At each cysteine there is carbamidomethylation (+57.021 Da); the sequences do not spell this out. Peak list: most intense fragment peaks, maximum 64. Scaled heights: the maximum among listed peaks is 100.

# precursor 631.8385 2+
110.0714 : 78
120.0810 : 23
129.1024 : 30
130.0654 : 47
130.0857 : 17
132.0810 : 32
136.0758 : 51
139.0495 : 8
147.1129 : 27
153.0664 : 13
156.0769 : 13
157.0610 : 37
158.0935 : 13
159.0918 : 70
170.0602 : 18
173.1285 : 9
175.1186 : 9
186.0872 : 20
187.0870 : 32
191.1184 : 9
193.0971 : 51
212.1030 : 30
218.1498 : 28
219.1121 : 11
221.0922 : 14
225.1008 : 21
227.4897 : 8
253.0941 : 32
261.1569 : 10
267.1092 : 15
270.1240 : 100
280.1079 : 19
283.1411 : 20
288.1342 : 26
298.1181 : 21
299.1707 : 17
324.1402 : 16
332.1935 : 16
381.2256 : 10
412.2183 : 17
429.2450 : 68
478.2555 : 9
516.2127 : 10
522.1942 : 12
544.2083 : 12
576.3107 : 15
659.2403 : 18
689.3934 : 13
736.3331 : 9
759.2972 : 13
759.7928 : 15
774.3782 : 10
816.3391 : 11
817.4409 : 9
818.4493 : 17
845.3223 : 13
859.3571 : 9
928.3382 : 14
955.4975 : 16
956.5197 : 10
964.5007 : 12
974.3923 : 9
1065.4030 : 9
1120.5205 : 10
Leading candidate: NALFAITGVDNK - highly likely
Modifications: none
Formula: C56H91N15O18
Precursor error: -3.3 ppm
Protein: Gastric triacylglycerol lipase (LIPF, Q29458)
Location: 256-267
Stretches of unproven order: N1-A2, A5-D10
Peak annotations:
| m/z | ion |
|---|---|
| 129.1024 | y1-H2O |
| 147.1129 | y1 |
| 120.0810 | Imm-F |
| 186.0872 | b2 |
| 130.0857 | y1-NH3 |
| 299.1707 | b3 |
| 158.0935 | a2 |
| 964.5007 | y9 |
| 261.1569 | y2 |
| 817.4409 | y8 |

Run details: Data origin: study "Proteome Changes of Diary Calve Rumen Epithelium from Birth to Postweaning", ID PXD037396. The sample was sourced from Bos taurus. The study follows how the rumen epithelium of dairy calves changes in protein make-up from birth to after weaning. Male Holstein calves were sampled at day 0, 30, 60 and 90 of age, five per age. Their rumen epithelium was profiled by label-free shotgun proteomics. Conditions of this sample: strain: Holstein; material: rumen epithelium. Enzyme: trypsin. MS2 spectra: HCD, acquired on Q Exactive HF.